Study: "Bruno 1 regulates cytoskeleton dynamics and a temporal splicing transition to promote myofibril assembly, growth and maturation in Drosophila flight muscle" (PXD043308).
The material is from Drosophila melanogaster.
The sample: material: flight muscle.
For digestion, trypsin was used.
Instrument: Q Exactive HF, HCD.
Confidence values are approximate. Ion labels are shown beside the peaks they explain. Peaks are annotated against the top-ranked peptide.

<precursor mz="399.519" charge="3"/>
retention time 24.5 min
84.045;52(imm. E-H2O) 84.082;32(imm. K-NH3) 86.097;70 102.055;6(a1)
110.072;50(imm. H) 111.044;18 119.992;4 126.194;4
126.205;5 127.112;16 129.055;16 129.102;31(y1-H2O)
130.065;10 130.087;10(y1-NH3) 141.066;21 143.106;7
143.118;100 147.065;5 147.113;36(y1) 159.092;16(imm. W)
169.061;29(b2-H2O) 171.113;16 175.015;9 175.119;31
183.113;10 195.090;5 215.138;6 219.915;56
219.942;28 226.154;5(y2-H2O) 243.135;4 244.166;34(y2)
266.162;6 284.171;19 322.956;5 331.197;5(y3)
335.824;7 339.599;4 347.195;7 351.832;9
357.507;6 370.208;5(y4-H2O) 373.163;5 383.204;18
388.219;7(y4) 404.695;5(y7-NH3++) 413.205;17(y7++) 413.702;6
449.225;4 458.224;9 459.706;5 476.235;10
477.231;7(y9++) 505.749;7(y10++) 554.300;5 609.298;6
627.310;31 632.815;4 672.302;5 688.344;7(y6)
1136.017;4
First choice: EGGGAHNWGSPK
Match confidence: 0.99
Mods: none
Calculated monoisotopic mass: 1195.5370 Da
Bonds covered: 8 of 11
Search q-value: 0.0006
Observed mass: 1195.535 Da
Stretches of unproven order: E1-G2, G4-A5, N7-W8